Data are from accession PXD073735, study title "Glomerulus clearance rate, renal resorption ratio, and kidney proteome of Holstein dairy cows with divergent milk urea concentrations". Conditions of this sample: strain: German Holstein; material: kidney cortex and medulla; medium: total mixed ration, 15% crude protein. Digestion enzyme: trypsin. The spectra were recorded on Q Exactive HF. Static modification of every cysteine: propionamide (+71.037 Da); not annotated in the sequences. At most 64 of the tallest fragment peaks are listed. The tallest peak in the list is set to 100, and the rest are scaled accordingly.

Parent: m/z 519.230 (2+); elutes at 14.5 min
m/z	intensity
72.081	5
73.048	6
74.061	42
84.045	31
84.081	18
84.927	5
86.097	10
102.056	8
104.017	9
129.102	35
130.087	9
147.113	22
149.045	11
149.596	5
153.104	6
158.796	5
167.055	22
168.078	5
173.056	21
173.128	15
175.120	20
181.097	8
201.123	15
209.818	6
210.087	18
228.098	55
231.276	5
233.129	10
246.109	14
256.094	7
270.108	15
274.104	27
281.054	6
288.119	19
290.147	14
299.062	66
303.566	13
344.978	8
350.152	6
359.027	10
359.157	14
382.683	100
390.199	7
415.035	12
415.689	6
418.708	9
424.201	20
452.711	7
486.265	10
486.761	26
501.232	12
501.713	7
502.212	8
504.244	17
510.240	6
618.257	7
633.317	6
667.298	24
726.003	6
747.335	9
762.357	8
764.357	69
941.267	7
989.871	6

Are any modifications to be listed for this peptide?
Modifications to report: none.

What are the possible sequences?
DGTPYNNEK 99%

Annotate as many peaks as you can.
74.061,immonium T
84.045,immonium E-H2O
84.081,immonium K-NH3
102.056,immonium E
129.102,y1-H2O
130.087,y1-NH3
147.113,y1
173.056,b2
246.109,a3
256.094,b3-H2O
274.104,b3
382.683,y6++
390.199,y3
424.201,y7-H2O++
452.711,y8-H2O++
504.244,y4
618.257,int(PYNNE)
667.298,y5
747.335,y6-NH3
764.357,y6